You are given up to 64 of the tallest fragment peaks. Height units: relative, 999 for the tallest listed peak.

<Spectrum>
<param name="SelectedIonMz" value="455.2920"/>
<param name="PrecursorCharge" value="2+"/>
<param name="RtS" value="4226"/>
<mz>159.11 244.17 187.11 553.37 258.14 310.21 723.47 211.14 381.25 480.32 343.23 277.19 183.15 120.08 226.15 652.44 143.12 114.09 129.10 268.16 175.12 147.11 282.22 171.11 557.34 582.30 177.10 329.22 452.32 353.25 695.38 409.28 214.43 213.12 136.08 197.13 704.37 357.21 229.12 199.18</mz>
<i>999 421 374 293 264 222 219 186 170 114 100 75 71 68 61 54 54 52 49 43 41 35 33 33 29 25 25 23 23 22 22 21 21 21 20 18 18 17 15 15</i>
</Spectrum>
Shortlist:
1) SVAVPIVPK 0.99
Modified residues: none
Chemical formula: C43H76N10O11
Calculated mass: 908.5695 Da
Precursor mass error: -0.1 ppm
Bond coverage: 6 of 8
Organism: Stylophora pistillata
Measured neutral mass: 908.569 Da
Stretches of unproven order: S1-V2, P5-I6
Identified fragments:
y1-H2O: 129.10
internal-VA-CO: 143.12
y1: 147.11
a2: 159.11
internal-VA: 171.11
internal-PI-CO: 183.15
b2: 187.11
internal-VP: 197.13
internal-PI: 211.14
y2-H2O: 226.15
y2: 244.17
b3: 258.14
internal-AVP: 268.16
y5^2+: 277.19
internal-VPI: 310.21
a4: 329.22
y3: 343.23
b4: 357.21
internal-AVPI: 381.25
internal-VPIV: 409.28
y5: 553.37
y6: 652.44
y7: 723.47

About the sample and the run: Proteolysis was carried out with trypsin. Acquisition instrument: Q Exactive HF.